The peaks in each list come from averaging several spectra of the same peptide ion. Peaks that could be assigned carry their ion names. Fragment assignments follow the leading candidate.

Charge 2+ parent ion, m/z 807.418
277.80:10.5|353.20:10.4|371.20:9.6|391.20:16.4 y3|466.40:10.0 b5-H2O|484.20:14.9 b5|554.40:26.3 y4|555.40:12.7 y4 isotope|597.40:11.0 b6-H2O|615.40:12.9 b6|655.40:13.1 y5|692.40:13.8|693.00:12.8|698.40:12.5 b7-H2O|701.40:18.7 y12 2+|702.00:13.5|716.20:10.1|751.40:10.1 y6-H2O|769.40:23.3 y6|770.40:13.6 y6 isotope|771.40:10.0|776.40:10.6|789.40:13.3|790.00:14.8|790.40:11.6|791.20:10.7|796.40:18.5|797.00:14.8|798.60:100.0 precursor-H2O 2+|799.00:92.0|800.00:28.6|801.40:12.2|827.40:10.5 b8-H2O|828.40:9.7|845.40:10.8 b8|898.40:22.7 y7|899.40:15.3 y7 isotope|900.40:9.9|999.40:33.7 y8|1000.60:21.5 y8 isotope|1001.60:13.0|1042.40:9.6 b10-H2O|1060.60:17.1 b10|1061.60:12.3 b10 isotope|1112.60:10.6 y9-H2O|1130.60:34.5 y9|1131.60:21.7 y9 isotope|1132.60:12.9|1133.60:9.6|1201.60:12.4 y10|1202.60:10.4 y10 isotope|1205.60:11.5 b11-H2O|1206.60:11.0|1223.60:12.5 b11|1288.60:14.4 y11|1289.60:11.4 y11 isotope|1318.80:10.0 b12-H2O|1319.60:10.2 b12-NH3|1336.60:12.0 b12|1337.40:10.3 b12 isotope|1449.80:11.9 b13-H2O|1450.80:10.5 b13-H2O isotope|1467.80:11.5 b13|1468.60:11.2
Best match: VLLSAMTENTYLMK - 99%
Modified residues: none
Chemical formula: C71H120N16O22S2
Theoretical neutral mass: 1612.8205 Da
Intensity explained: 63%
Cleavages seen: 12 of 13
Residues whose order the peaks leave open: V1-L2

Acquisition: Material from Danio rerio was analysed. Fragmentation type: CID. The fragment scans are low resolution (about ±0.5 m/z).